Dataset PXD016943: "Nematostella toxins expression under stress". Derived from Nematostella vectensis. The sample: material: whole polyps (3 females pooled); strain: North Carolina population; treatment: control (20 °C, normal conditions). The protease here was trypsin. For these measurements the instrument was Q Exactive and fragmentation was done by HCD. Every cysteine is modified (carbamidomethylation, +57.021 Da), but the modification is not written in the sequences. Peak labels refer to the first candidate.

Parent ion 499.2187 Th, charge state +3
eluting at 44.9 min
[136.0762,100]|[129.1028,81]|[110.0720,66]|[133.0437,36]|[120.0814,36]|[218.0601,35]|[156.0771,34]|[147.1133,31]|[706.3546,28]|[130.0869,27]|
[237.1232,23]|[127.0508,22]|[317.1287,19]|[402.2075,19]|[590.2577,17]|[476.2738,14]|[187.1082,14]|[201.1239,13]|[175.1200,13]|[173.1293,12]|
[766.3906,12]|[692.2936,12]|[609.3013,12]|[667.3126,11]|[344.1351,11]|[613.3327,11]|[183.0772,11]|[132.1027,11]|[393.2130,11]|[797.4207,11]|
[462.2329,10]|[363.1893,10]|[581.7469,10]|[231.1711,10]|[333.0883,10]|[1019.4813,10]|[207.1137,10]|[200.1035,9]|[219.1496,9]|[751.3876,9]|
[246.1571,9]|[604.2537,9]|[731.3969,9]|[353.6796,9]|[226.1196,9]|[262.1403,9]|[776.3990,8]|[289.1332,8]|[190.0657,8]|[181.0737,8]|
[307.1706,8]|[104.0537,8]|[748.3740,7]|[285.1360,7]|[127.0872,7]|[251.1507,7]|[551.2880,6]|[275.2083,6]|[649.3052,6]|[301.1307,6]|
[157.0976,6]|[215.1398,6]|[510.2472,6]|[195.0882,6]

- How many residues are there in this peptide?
  It contains 13 residues.

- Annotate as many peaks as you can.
  - 147.1133: y1
- 262.1403: y2
- 363.1893: y3
- 476.2738: y4
- 613.3327: y5
- 307.1706: y5^2+
- 776.3990: y6
- 1019.4813: y9
- 510.2472: y9^2+
- 590.2577: y10^2+
- 218.0601: b2
- 317.1287: b3
- 129.1028: y1-H2O
- 130.0869: y1-NH3
- 581.7469: y10-NH3^2+
- 133.0437: a1
- 190.0657: a2
- 289.1332: a3
- 157.0976: internal GV
- 215.1398: internal LT
- 251.1507: internal HL
- 301.1307: internal YH
- 333.0883: internal CGD
- 110.0720: immonium H
- 136.0762: immonium Y

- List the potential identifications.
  {"CGVCGDAYHLTDK": "99%"}

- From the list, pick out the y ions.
  y1, y2, y3, y4, y5, y6, y9 and y10.

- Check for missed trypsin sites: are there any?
  Zero.

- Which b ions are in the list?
  b2 and b3.

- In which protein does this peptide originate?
  Chitin-binding type-4 domain-containing protein (NEMVEDRAFT_v1g54175, A7S606), residues 58 to 70.